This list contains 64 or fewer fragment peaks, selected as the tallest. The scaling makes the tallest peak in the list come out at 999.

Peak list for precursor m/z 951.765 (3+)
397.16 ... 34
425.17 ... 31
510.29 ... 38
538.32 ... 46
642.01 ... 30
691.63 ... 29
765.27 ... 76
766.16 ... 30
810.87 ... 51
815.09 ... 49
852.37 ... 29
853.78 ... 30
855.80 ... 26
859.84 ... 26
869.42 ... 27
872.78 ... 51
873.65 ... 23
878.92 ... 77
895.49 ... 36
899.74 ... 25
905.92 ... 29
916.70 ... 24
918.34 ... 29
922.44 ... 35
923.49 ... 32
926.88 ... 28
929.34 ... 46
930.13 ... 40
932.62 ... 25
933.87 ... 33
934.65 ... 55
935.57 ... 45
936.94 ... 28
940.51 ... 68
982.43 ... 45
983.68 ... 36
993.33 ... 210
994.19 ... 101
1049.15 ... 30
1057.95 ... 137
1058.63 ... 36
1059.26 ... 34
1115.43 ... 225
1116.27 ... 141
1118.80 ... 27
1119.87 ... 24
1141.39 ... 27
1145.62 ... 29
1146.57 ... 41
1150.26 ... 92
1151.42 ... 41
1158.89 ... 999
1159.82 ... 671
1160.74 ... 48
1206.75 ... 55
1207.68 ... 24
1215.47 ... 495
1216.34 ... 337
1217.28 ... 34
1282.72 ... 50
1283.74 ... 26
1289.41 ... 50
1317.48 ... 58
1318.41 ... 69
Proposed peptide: GYGFISDEAGNDVFVHYSGLNMEGFK
ID confidence: near certain
PTMs: none; Share of listed intensity explained: 45%; Bond coverage: 10 of 25; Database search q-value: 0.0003
Ion assignments: y8 895.49; y9 982.43; y10 1145.62; y11 1282.72; y18++ 993.33; y19++ 1057.95; y20++ 1115.43; y21++ 1158.89; y22++ 1215.47; b4 425.17; b5 538.32; b8 869.42; b9 940.51; b9-H2O 922.44; y11 iso1 1283.74

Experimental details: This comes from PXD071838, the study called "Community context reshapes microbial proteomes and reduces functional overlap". The peptides result from digestion with trypsin. The technique used to fragment the peptides was CID. Fragments were measured at unit resolution, so match them within 0.5 m/z.